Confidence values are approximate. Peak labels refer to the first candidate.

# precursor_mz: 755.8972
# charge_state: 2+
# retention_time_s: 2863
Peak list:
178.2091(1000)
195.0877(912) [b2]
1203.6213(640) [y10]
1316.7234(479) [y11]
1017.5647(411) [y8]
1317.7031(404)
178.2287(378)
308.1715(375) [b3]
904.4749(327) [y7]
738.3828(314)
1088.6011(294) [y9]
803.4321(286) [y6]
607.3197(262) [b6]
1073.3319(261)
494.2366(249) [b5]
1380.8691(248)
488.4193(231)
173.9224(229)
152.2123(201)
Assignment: GHLDALTADVK[GG]EK
How sure: 0.80
Close rivals: GHLDALTADVKEK[GG], probability 0.15
Protein match: Nuclear pore complex protein Nup107 (NUP107, P57740); Position in protein: 804-816; Protein's organism: Homo sapiens; Neutral mass: 1509.780 Da

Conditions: The sample derives from Homo sapiens. Recorded for this sample: strain: HEK293T; material: cells; genotype: mysterin RING finger and ATPase mutant (H4014N/K2426A/K2775A) overexpression; extract: K-ε-GG ubiquitin remnant peptide enrichment. Proteins were cut into peptides with trypsin. Instrument: Orbitrap Fusion Lumos (fragmentation by HCD).